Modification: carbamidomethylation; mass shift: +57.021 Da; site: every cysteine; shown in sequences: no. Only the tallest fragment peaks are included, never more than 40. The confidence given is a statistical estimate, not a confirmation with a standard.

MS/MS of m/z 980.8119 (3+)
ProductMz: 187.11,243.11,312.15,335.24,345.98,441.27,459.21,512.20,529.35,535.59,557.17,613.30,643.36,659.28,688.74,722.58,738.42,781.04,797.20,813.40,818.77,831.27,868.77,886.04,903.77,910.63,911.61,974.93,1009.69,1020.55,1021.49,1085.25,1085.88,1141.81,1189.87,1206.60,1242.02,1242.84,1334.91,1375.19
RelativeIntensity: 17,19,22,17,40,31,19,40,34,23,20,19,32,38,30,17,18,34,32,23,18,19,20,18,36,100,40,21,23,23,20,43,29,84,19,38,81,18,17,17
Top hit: ESEIAEIEAYAVGHGSMGQAPAVNPGSLR (confidence 0.90)
Elemental formula: C125H198N36O44S
Precursor mass error: +1.9 ppm
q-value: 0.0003
Neutral mass: 2939.414 Da
Order taken from the database: E1-E3, A5-E6, A9-Y10, A11-V12, G13-A20, A22-V23, P25-R29
Fragment ions:
ion	m/z
y9	910.63
y23(2+)	1141.81
y25(2+)	1242.02
y22(2+)	1085.25
b3	345.98
b5-H2O	512.20
y9 M+1	911.61
b6	659.28
b11 or b24(2+)	1206.60
y19(2+)	903.77
y16-H2O(2+)	781.04
y5	529.35
y6	643.36
b4-H2O	441.27
y8	813.40
y21(2+)	1020.55
parent-H2O(3+)	974.93
b4	459.21
y17(2+)	818.77

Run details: The material is from Methylorubrum extorquens PA1. Proteins were digested with trypsin. MS2 spectra: HCD, acquired on Orbitrap Fusion. Low-resolution MS/MS; allow 0.5 m/z on fragment masses.